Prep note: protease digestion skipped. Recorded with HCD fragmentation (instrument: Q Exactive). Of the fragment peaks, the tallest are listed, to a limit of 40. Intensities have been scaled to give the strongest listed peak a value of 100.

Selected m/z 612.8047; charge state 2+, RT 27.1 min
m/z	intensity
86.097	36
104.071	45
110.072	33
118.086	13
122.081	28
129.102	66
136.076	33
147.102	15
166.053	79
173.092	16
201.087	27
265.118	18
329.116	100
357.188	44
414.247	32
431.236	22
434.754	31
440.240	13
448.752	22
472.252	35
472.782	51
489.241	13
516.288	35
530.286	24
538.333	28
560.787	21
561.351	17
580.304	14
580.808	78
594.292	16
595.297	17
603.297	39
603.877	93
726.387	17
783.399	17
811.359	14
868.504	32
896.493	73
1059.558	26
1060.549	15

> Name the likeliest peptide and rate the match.
#1 REKPSQGIYM(ox): secure, 99%

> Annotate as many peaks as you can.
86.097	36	imm(L/I)
104.071	45	none
110.072	33	none
118.086	13	none
122.081	28	none
129.102	66	none
136.076	33	imm(Y)
147.102	15	none
166.053	79	y(1)
173.092	16	none
201.087	27	none
265.118	18	y(2)-CH4SO
329.116	100	y(2)
357.188	44	none
414.247	32	b(3)
431.236	22	none
434.754	31	none
440.240	13	b(8)-NH3(2+)
448.752	22	b(8)(2+)
472.252	35	none
472.782	51	none
489.241	13	none
516.288	35	none
530.286	24	b(9)(2+)
538.333	28	none
560.787	21	none
561.351	17	none
580.304	14	none
580.808	78	p-CH4SO(2+)
594.292	16	none
595.297	17	none
603.297	39	none
603.877	93	none
726.387	17	b(6)
783.399	17	b(7)
811.359	14	y(7)
868.504	32	a(8)
896.493	73	b(8)
1059.558	26	b(9)
1060.549	15	none

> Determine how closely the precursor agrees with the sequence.
The m/z calculates to 612.8057, so the error is -1.6 ppm.

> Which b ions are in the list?
b3, b6, b7, b8 and b9.